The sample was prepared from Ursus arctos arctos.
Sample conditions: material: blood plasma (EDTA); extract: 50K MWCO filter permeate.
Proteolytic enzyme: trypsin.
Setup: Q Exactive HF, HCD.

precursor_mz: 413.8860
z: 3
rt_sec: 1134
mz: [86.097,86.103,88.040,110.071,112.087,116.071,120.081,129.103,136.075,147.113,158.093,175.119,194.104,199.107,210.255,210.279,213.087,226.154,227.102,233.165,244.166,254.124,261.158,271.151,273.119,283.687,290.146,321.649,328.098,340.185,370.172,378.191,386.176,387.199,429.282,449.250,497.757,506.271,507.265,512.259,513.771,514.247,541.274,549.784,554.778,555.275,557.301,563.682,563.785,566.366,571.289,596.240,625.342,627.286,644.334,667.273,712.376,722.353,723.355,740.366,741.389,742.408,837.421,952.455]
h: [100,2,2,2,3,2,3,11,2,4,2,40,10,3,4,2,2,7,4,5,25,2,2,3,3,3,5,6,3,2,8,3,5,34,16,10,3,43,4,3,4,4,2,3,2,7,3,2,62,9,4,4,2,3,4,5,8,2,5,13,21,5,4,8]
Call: VNT(fo)RPSGIPDR
Assignment confidence: 50%
Alternatives: (fo)-VNTRPSGIPDR, probability 40%
The site of the modification is ambiguous.
Peak assignments, assuming the first:
86.097	L/I immonium
175.119	y1
387.199	y3
741.389	y7
740.366	b7
194.104	y3++
449.250	y8++
370.172	y3-NH3
712.376	a7
290.146	y2
644.334	y6
513.771	y9++
557.301	y5
112.087	R-NH3 immonium
273.119	y2-NH3
158.093	y1-NH3
213.087	internal-PD
88.040	D immonium
722.353	b7-H2O